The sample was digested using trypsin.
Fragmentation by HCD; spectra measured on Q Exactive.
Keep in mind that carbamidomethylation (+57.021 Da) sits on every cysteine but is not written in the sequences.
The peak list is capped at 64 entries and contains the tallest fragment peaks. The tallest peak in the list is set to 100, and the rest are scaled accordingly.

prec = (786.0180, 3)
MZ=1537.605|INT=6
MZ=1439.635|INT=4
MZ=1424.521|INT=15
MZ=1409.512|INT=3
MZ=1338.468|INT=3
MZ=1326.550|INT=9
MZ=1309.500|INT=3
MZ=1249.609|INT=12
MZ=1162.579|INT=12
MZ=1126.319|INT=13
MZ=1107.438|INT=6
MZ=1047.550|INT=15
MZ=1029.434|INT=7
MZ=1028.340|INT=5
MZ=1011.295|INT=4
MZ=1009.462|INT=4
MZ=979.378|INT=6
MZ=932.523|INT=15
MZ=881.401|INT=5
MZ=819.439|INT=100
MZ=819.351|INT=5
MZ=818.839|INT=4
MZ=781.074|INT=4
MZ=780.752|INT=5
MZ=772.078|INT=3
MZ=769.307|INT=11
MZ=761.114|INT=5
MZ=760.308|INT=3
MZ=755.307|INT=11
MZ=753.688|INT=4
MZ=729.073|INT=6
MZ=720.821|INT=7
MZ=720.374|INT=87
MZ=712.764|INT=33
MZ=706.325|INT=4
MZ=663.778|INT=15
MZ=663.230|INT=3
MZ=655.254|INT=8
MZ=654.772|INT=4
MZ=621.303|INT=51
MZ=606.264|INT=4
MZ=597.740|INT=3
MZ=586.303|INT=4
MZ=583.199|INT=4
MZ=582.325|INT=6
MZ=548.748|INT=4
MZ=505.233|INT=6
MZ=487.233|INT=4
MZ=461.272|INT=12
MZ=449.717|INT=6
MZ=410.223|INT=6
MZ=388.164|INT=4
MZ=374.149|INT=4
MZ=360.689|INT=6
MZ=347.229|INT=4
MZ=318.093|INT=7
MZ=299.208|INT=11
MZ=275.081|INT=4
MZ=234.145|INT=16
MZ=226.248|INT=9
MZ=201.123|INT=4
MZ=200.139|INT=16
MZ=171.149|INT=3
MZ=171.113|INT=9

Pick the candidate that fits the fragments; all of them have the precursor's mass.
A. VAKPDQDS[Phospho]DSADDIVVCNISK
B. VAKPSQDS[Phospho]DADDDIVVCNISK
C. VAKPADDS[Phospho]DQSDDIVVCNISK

C fits best. Looking at matched b and y ions, we get 22 for A, 22 for B and 25 for C.

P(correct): 99%
Annotation: 171.113: b2, 200.139: internal-AK, 201.123: internal-IS, 234.145: y2, 275.081: internal-CN, 299.208: b3, 318.093: internal-SDD, 347.229: y3, 360.689: y6^2+, 374.149: internal-VCN, 388.164: internal-CNI, 410.223: y7^2+, 461.272: y4, 487.233: internal-VCNI, 505.233: b10-H3PO4^2+, 548.748: b11-H3PO4^2+, 582.325: b6, 597.740: b11^2+, 606.264: b12-H3PO4^2+, 621.303: y5, 655.254: b12^2+, 663.778: b13-H3PO4^2+, 712.764: b13^2+, 720.374: y6, 760.308: b14-H2O^2+, 769.307: b14^2+, 818.839: b15^2+, 819.439: y7, 881.401: b9-H3PO4, 932.523: y8, 979.378: b9, 1009.462: b10-H3PO4, 1047.550: y9, 1107.438: b10, 1162.579: y10, 1249.609: y11, 1309.500: b12, 1326.550: b13-H3PO4, 1424.521: b13, 1439.635: b14-H3PO4, 1537.605: b14